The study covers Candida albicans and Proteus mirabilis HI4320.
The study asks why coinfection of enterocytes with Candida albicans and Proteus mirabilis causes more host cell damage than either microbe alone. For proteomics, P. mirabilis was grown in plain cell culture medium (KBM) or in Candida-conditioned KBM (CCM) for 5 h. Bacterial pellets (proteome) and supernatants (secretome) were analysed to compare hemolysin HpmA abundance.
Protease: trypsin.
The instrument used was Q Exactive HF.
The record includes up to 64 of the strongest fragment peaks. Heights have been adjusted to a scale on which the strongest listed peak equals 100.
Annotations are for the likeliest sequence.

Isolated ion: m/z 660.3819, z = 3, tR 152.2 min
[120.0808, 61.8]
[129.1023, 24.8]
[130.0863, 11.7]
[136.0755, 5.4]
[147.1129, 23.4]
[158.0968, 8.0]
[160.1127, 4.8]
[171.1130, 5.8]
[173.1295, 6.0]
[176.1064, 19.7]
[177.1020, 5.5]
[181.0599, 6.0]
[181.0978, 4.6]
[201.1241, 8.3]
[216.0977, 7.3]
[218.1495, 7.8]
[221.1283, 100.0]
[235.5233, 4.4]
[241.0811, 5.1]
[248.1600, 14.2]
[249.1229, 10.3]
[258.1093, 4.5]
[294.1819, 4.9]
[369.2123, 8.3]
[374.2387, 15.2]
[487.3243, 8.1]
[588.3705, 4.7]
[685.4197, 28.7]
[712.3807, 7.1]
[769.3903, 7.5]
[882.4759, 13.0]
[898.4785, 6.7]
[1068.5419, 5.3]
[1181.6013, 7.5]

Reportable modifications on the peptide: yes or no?
No reportable modification.

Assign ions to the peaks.
F immonium = 120.0808, y1-H2O = 129.1023, y1-NH3 = 130.0863, y1 = 147.1129, b2 = 171.1130, y2-NH3 = 201.1241, y2 = 218.1495, PTIG internal = 369.2123, y4 = 374.2387, y5 = 487.3243, y6 = 588.3705, y7 = 685.4197, b7 = 712.3807, b8 = 769.3903, b9 = 882.4759

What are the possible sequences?
LGVASHFGLLADIPTIGVAK, probability 99%

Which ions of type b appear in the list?
b2, b7, b8 and b9.

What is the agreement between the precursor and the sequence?
Theory gives m/z 660.3823; the error is then -0.6 ppm.

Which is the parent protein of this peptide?
Endonuclease V (nfi, B4EYT7, Proteus mirabilis), residues 112 to 131.